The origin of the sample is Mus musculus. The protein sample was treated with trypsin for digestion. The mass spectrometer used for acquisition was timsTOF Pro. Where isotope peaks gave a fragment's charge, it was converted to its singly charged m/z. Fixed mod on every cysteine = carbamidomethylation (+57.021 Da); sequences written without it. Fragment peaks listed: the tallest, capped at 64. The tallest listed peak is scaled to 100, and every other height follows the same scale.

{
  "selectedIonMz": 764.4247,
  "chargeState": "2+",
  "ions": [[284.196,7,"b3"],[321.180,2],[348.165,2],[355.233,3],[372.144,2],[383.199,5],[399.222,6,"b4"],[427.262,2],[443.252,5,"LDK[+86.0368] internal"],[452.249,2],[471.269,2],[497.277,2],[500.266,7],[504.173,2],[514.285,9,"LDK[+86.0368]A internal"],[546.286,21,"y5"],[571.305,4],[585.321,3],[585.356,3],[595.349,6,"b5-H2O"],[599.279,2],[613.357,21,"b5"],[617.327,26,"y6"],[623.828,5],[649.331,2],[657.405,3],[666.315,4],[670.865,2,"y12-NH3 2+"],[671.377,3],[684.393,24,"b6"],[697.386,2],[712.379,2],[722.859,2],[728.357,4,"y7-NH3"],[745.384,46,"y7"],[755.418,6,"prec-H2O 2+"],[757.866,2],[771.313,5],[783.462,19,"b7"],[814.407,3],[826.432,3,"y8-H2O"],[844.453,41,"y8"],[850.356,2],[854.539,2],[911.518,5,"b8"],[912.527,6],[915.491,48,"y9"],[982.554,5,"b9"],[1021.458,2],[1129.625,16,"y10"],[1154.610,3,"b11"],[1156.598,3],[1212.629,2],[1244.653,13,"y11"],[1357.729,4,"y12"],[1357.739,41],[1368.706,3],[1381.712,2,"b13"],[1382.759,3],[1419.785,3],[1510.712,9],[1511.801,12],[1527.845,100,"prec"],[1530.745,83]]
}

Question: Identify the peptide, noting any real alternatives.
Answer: {"AVLDK[+86.0368]AVQADGQVK": 0.90}

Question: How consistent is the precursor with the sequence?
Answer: With a calculated m/z of 764.4225, the error comes to +2.9 ppm.

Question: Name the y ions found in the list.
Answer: y5, y6, y7, y8, y9, y10, y11 and y12.

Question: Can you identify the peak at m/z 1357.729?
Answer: m/z 1357.729 is labelled y12, which refers to the last 12 residues (LDKAVQADGQVK), charge 1+.